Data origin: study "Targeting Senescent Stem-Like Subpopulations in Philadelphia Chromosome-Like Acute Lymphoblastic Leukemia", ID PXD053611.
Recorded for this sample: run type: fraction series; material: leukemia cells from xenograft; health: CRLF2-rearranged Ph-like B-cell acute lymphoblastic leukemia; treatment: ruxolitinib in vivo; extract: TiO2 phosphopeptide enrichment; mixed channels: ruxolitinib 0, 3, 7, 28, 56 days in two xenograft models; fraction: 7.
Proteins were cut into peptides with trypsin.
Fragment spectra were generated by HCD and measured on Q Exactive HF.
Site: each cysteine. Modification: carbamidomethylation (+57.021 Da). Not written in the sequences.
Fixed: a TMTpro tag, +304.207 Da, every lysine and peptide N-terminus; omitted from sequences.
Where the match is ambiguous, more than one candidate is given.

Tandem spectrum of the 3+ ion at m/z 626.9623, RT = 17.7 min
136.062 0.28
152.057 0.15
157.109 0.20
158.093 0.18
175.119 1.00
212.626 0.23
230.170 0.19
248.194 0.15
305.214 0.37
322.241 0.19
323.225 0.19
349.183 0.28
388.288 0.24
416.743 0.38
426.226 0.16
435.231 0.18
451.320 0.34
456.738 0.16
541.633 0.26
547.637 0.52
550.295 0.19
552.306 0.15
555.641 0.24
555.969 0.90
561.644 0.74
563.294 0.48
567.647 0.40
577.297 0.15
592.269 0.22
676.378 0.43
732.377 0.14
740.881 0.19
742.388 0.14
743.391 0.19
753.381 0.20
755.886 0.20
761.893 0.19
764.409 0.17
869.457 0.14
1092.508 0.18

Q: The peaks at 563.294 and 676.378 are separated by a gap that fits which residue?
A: Here the gap is 113.084, a match for leucine or isoleucine (L/I) with its residue mass of 113.084.

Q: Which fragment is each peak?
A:
175.12  y1 +R
563.29  y4 +PYQ
676.38  y5 +I
416.74  y6^2+ +R
157.11  y1-H2O
158.09  y1-NH3
577.30  y9-H3PO4^2+
305.21  whole tag

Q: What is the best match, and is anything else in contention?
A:
1) S[Phospho]RS[Phospho]HDRIPYQR (confidence 99%)